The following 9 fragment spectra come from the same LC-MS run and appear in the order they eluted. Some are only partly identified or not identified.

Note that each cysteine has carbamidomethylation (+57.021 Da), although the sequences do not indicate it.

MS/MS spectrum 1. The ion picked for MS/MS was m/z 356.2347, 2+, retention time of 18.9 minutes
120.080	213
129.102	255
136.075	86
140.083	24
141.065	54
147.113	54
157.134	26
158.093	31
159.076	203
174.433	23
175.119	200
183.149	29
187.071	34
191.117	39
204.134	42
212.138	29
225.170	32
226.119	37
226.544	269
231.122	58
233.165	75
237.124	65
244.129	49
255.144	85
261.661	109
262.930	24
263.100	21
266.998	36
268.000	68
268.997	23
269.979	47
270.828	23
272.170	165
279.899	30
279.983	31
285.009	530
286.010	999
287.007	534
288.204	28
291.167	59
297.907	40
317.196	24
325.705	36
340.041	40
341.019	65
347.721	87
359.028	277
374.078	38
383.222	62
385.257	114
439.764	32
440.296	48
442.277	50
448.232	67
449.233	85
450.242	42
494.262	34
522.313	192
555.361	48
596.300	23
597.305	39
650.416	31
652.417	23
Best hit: unassigned

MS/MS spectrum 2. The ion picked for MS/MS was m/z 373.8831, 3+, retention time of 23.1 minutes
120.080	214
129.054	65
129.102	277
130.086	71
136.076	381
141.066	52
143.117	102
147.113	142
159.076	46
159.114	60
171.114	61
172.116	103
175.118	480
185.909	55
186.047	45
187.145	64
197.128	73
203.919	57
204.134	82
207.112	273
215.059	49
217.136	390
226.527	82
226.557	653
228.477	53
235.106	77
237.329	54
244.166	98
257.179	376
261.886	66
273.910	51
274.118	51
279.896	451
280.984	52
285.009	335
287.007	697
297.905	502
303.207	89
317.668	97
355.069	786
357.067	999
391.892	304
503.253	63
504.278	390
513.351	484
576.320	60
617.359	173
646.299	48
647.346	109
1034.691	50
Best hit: no peptide assigned

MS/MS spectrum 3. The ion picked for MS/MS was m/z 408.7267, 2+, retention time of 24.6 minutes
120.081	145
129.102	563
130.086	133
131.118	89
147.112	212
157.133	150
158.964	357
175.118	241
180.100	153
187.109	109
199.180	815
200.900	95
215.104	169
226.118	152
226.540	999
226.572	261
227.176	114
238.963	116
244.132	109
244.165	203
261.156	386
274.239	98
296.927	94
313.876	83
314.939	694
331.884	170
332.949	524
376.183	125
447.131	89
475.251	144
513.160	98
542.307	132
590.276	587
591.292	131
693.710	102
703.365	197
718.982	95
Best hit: LLVDNDK [60%]; else another sequence or form [40%]
Peak identities:
120.081	145	?
129.102	563	y1-H2O
130.086	133	y1-NH3
131.118	89	?
147.112	212	y1
157.133	150	?
158.964	357	?
175.118	241	?
180.100	153	?
187.109	109	?
199.180	815	a2
200.900	95	?
215.104	169	?
226.118	152	?
226.540	999	?
226.572	261	?
227.176	114	b2
238.963	116	?
244.132	109	y2-H2O
244.165	203	?
261.156	386	?
274.239	98	?
296.927	94	?
313.876	83	?
314.939	694	?
331.884	170	?
332.949	524	?
376.183	125	y3
447.131	89	?
475.251	144	?
513.160	98	?
542.307	132	?
590.276	587	y5
591.292	131	?
693.710	102	?
703.365	197	y6
718.982	95	?

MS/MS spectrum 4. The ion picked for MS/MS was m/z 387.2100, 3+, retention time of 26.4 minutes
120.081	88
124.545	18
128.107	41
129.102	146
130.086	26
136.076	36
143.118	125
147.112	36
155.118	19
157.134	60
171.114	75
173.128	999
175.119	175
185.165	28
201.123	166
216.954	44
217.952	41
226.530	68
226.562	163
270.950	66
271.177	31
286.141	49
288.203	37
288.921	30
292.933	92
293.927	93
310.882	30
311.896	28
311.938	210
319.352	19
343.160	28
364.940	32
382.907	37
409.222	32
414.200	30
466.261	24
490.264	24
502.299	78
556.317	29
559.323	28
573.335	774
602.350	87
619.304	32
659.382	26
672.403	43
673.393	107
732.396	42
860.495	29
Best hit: MPAKLEDSIR [90%]
Peak identities:
120.081	88	?
124.545	18	?
128.107	41	?
129.102	146	?
130.086	26	?
136.076	36	?
143.118	125	?
147.112	36	?
155.118	19	?
157.134	60	?
171.114	75	?
173.128	999	?
175.119	175	y1
185.165	28	?
201.123	166	?
216.954	44	?
217.952	41	?
226.530	68	?
226.562	163	?
270.950	66	?
271.177	31	y2-NH3
286.141	49	?
288.203	37	y2
288.921	30	?
292.933	92	?
293.927	93	?
310.882	30	?
311.896	28	?
311.938	210	?
319.352	19	?
343.160	28	?
364.940	32	?
382.907	37	?
409.222	32	?
414.200	30	?
466.261	24	y8^2
490.264	24	y4
502.299	78	?
556.317	29	?
559.323	28	?
573.335	774	?
602.350	87	?
619.304	32	y5
659.382	26	?
672.403	43	?
673.393	107	?
732.396	42	y6
860.495	29	y7

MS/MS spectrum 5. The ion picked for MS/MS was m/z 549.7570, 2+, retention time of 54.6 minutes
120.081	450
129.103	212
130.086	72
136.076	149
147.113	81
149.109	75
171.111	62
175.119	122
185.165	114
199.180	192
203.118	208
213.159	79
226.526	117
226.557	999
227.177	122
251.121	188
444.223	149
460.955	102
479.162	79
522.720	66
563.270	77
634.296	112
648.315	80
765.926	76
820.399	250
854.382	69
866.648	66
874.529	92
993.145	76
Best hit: FMSVAEAMGR [85%]; else another sequence or form [15%]
Peak identities:
120.081	450	F immonium
129.103	212	?
130.086	72	?
136.076	149	?
147.113	81	?
149.109	75	?
171.111	62	?
175.119	122	y1
185.165	114	?
199.180	192	?
203.118	208	?
213.159	79	?
226.526	117	?
226.557	999	?
227.177	122	?
251.121	188	a2
444.223	149	?
460.955	102	?
479.162	79	?
522.720	66	?
563.270	77	y5
634.296	112	y6
648.315	80	?
765.926	76	?
820.399	250	y8
854.382	69	?
866.648	66	?
874.529	92	?
993.145	76	?

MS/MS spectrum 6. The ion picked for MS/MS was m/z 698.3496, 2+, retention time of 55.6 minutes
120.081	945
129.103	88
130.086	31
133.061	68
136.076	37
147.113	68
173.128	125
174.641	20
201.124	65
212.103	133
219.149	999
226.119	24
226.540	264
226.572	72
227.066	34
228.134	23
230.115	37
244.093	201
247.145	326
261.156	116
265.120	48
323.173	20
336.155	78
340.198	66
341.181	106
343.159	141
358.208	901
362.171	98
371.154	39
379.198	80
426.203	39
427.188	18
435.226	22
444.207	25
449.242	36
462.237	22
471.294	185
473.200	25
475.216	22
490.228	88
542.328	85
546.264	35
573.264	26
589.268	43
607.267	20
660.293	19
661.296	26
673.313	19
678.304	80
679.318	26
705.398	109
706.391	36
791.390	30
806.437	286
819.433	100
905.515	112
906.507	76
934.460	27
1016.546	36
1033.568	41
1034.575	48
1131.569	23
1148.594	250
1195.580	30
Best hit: TVFNDPTNFNVK [40%]; else another sequence or form [60%]
Peak identities:
120.081	945	F immonium
129.103	88	y1-H2O
130.086	31	y1-NH3
133.061	68	?
136.076	37	?
147.113	68	y1
173.128	125	a2
174.641	20	?
201.124	65	b2
212.103	133	?
219.149	999	?
226.119	24	?
226.540	264	?
226.572	72	?
227.066	34	?
228.134	23	?
230.115	37	?
244.093	201	?
247.145	326	?
261.156	116	?
265.120	48	?
323.173	20	?
336.155	78	?
340.198	66	?
341.181	106	?
343.159	141	?
358.208	901	?
362.171	98	?
371.154	39	?
379.198	80	?
426.203	39	?
427.188	18	?
435.226	22	?
444.207	25	?
449.242	36	?
462.237	22	b4
471.294	185	?
473.200	25	?
475.216	22	?
490.228	88	?
542.328	85	?
546.264	35	?
573.264	26	?
589.268	43	?
607.267	20	?
660.293	19	?
661.296	26	?
673.313	19	?
678.304	80	?
679.318	26	?
705.398	109	?
706.391	36	?
791.390	30	?
806.437	286	?
819.433	100	y7
905.515	112	?
906.507	76	?
934.460	27	y8
1016.546	36	?
1033.568	41	?
1034.575	48	?
1131.569	23	?
1148.594	250	?
1195.580	30	y10
Looks chimeric with: FVDQVTYALPNK, charge 2, m/z 697.87; its peaks: b2 at 247.145, y2 at 261.156, y3 at 358.208, b3 at 362.171, y4 at 471.294, b4 at 490.228, y5 at 542.328, y6 at 705.398, y7 at 806.437, y8 at 905.515, y9 at 1033.568, y10 at 1148.594

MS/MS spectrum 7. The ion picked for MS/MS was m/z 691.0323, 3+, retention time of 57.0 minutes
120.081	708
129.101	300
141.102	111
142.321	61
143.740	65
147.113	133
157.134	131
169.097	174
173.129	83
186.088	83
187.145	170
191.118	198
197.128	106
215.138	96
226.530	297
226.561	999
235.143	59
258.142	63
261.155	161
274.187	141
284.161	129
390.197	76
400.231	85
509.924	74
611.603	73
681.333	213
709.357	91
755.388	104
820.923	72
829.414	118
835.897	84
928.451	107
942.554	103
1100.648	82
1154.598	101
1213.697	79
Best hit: ITSLFGGQHVQEVTAIENK [90%]
Peak identities:
120.081	708	F immonium
129.101	300	y1-H2O
141.102	111	?
142.321	61	?
143.740	65	?
147.113	133	y1
157.134	131	?
169.097	174	?
173.129	83	?
186.088	83	?
187.145	170	a2
191.118	198	?
197.128	106	b2-H2O
215.138	96	b2
226.530	297	?
226.561	999	?
235.143	59	?
258.142	63	?
261.155	161	y2
274.187	141	?
284.161	129	b3-H2O
390.197	76	y3
400.231	85	?
509.924	74	?
611.603	73	?
681.333	213	?
709.357	91	?
755.388	104	y14^2
820.923	72	?
829.414	118	?
835.897	84	?
928.451	107	?
942.554	103	?
1100.648	82	?
1154.598	101	?
1213.697	79	?

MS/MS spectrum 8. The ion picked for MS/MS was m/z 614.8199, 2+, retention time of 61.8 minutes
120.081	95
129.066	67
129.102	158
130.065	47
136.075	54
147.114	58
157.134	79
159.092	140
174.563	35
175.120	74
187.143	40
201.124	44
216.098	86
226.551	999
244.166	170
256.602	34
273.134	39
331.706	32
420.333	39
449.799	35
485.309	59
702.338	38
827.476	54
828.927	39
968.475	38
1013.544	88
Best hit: QSPIVDVWER [25%]; else another sequence or form [75%]
Peak identities:
120.081	95	?
129.066	67	?
129.102	158	?
130.065	47	?
136.075	54	?
147.114	58	?
157.134	79	?
159.092	140	W immonium
174.563	35	?
175.120	74	y1
187.143	40	?
201.124	44	?
216.098	86	b2
226.551	999	?
244.166	170	?
256.602	34	?
273.134	39	?
331.706	32	?
420.333	39	?
449.799	35	?
485.309	59	?
702.338	38	?
827.476	54	?
828.927	39	?
968.475	38	?
1013.544	88	y8

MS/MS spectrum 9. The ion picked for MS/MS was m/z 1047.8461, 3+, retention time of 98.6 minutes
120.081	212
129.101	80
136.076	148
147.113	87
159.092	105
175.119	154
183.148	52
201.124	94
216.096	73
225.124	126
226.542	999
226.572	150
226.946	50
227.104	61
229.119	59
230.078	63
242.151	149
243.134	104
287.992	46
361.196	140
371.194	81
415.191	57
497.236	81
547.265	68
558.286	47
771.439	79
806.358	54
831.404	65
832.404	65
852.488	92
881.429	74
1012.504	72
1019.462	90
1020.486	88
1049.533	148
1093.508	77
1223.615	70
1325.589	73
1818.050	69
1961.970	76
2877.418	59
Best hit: AIDAPIFHVNGDNVEAVNFVCQLAADWR [90%]
Peak identities:
120.081	212	F immonium
129.101	80	?
136.076	148	?
147.113	87	?
159.092	105	W immonium
175.119	154	y1
183.148	52	?
201.124	94	?
216.096	73	?
225.124	126	?
226.542	999	?
226.572	150	?
226.946	50	?
227.104	61	?
229.119	59	?
230.078	63	?
242.151	149	?
243.134	104	?
287.992	46	?
361.196	140	y2
371.194	81	b4
415.191	57	?
497.236	81	?
547.265	68	y4
558.286	47	?
771.439	79	?
806.358	54	?
831.404	65	y14-NH3^2
832.404	65	b16^2
852.488	92	?
881.429	74	?
1012.504	72	b19^2
1019.462	90	y8
1020.486	88	?
1049.533	148	?
1093.508	77	?
1223.615	70	?
1325.589	73	?
1818.050	69	?
1961.970	76	?
2877.418	59	?

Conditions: Biological source: Fomitopsis pinicola. Enzyme used for proteolysis: trypsin. MS instrument: Orbitrap Exploris 480.